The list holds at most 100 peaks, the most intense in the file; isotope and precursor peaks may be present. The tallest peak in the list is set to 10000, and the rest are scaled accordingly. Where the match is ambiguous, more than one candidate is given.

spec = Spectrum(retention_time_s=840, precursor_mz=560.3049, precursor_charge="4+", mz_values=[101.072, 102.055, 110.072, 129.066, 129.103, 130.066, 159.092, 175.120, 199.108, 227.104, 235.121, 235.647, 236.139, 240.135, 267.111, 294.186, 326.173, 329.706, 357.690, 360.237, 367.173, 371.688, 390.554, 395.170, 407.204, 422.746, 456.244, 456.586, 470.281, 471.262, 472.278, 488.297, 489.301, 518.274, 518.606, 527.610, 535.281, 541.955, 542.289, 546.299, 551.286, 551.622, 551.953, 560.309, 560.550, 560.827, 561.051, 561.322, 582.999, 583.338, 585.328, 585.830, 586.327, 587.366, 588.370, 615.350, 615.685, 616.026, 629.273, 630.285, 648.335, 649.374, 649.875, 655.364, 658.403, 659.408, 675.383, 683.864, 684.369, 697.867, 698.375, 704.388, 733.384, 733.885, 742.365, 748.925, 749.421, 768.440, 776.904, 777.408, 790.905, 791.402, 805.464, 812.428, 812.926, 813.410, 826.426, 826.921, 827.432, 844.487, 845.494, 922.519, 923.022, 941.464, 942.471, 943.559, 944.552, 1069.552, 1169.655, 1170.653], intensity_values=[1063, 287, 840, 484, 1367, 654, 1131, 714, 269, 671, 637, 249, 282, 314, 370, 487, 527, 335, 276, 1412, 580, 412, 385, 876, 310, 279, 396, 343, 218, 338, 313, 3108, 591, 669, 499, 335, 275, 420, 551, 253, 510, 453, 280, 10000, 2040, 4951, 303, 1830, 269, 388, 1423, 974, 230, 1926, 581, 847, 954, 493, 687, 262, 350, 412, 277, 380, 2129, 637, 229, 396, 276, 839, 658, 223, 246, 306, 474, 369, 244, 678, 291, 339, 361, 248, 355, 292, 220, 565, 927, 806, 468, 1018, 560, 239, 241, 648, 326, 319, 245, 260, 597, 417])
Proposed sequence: GAEHPHLAQKPEVWAVQGKR [high]
Mods: none
Calculated mass: 2237.1818 Da
Precursor mass error: +3.9 ppm
Explained intensity: 70%
Observed mass: 2237.190 Da
Order not fixed by the main ion series: G1-A2, E3-H4, P11-E12, G18-K19
Peak labels: a2 101.072, imm E 102.055, imm H 110.072, b2 129.066, imm W 159.092, y1 175.120, PE-CO internal 199.108, PE internal 227.104, HP internal 235.121, y4-NH3++ 236.139, EH internal 267.111, y5++ 294.186, PEV internal 326.173, y6++ 329.706, y3 360.237, a4 367.173, b7++ 371.688, y10+++ 390.554, b4 395.170, b8++ 407.204, y7++ 422.746, y8++ 472.278, y4 488.297, y4 isotope 489.301, b14+++ 527.610, b10++ 535.281, b15+++ 551.286, b15+++ isotope 551.622, b15+++ 2nd isotope 551.953, p++++ 560.309, y15+++ 582.999, y15+++ isotope 583.338, y10++ 585.328, y10++ isotope 585.830, y10++ 2nd isotope 586.327, y5 587.366, y5 isotope 588.370, y16+++ 615.350, y16+++ isotope 615.685, b12++ 648.335, y11++ 649.374, y11++ isotope 649.875, y6 658.403, y6 isotope 659.408, b13++ 697.867, b13++ isotope 698.375, b7 742.365, y13++ 748.925, y13++ isotope 749.421, b14++ 790.905, b14++ isotope 791.402, y14++ 805.464, b8 813.410, b15++ 826.426, b15++ isotope 826.921, y7 844.487, y7 isotope 845.494, y16++ 922.519, y16++ isotope 923.022, b9 941.464, b9 isotope 942.471, y8 943.559, b10 1069.552, y10 1169.655, y10 isotope 1170.653

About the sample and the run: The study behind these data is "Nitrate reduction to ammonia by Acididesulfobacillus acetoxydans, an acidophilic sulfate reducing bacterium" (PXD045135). The sample originates from Acididesulfobacillus acetoxydans. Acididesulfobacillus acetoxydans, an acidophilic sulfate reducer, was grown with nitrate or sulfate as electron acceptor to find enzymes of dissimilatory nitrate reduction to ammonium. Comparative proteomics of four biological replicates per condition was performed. Sample conditions: strain: DSM 29876; material: cells; medium: anoxic basal medium with glycerol and yeast extract; time: mid-exponential phase; treatment: nitrate as electron acceptor (20 mM nitrate). Digestion enzyme: trypsin. The mass spectrometer used was Orbitrap Exploris 480, with HCD as the fragmentation method.